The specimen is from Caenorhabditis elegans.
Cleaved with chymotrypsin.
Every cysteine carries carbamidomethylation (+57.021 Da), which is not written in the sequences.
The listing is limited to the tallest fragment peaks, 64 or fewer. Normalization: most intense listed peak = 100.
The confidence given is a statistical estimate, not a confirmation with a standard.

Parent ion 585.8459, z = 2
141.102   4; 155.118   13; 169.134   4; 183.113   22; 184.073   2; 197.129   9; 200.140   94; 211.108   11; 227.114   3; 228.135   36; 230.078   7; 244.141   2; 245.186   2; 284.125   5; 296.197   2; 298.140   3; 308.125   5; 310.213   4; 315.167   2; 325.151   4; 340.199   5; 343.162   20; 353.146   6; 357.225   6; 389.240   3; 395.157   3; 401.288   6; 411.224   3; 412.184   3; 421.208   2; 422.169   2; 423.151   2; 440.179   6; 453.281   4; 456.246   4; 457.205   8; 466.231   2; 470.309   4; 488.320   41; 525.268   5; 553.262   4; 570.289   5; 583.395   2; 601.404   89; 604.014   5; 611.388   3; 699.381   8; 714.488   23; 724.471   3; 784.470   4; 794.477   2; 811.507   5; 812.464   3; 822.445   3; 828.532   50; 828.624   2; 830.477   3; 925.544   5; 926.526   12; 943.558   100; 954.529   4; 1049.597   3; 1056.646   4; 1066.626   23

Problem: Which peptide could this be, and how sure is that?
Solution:
1. NLDNIISRLL | 0.99

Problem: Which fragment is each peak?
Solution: a2 = 200.140 | b2-NH3 = 211.108 | b2 = 228.135 | internal DN = 230.078 | internal SR = 244.141 | y2 = 245.186 | a3 = 315.167 | b3-H2O = 325.151 | b3 = 343.162 | internal ISR = 357.225 | y3 = 401.288 | b4-NH3 = 440.179 | internal LDNI = 456.246 | b4 = 457.205 | y4-H2O = 470.309 | y4 = 488.320 | b5-NH3 = 553.262 | b5 = 570.289 | y5-H2O = 583.395 | y5 = 601.404 | y6 = 714.488 | y7-NH3 = 811.507 | y7 = 828.532 | y8-H2O = 925.544 | y8-NH3 = 926.526 | y8 = 943.558 | y9 = 1056.646

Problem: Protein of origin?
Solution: Serine/threonine-protein phosphatase PP1-beta (gsp-2, P48727), residues 7 to 16.

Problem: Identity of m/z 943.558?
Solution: m/z 943.558 represents y8, namely the last 8 residues (DNIISRLL), charge 1+.

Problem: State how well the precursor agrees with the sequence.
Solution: Calc. m/z 585.8457, error +0.4 ppm.